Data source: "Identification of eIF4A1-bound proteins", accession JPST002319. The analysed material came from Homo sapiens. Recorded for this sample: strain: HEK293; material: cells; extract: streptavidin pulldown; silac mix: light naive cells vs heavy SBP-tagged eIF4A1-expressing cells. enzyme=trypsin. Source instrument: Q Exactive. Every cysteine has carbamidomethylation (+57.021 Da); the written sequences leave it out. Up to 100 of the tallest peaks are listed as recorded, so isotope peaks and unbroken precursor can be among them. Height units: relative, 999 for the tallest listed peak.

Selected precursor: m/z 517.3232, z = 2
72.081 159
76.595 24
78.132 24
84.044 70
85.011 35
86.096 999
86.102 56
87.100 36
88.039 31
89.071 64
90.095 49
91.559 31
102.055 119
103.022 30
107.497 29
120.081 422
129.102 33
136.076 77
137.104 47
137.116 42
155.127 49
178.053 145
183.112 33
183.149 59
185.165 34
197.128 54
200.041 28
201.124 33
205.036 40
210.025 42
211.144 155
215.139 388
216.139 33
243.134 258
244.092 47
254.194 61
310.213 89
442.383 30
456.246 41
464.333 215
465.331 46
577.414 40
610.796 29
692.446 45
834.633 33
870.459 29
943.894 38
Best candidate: LEVDIPLVK(+8)
P(correct): 0.99
Elemental formula: C42[13C]6H84N8[15N]2O14
Theoretical neutral mass: 1032.6310 Da
Share of listed intensity explained: 63%
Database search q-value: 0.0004
Annotated peaks:
72.08,imm(V)
84.04,imm(E-H2O)
86.10,imm(L/I)
87.10,imm(L/I) 13C
88.04,imm(D)
102.06,imm(E)
137.12,y1-H2O
155.13,y1
183.15,IP-CO internal
211.14,IP internal
215.14,a2
243.13,b2
254.19,y2
310.21,PLV internal
464.33,y4
577.41,y5
692.45,y6